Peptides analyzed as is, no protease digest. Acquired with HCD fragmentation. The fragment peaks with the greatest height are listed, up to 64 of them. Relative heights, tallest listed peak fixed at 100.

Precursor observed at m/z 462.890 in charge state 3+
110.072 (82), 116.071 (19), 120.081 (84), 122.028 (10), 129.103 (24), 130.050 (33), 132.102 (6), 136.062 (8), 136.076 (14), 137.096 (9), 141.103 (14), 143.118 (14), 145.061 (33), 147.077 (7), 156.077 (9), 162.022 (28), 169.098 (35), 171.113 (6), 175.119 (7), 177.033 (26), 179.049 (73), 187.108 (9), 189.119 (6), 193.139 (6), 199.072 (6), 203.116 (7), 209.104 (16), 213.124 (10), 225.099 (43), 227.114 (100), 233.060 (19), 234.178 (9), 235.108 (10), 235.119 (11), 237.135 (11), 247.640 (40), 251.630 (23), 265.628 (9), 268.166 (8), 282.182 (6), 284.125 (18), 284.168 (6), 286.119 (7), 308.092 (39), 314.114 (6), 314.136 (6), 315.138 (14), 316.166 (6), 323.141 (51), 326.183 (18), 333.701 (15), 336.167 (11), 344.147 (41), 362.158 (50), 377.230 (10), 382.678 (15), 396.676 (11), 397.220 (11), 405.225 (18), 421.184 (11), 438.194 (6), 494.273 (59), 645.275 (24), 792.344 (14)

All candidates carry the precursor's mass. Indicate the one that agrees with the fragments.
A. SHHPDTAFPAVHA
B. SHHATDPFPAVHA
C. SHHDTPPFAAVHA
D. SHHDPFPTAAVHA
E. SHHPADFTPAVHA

E fits best.

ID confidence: 0.99
Peaks accounted for: 227.114 y2, 326.183 y3, 397.220 y4, 494.273 y5, 247.640 y5++, 225.099 b2, 362.158 b3, 265.628 b5++, 645.275 b6, 323.141 b6++, 792.344 b7, 396.676 b7++, 209.104 y2-H2O, 344.147 b3-H2O, 314.136 b6-H2O++, 438.194 b8-H2O++, 141.103 int(PA-CO), 143.118 int(AV-CO), 169.098 int(PA), 171.113 int(AV), 235.119 int(HP), 237.135 int(VH), 268.166 int(PAV), 284.125 int(PAD), 405.225 int(PAVH), 421.184 int(HPAD), 110.072 Imm-H, 120.081 Imm-F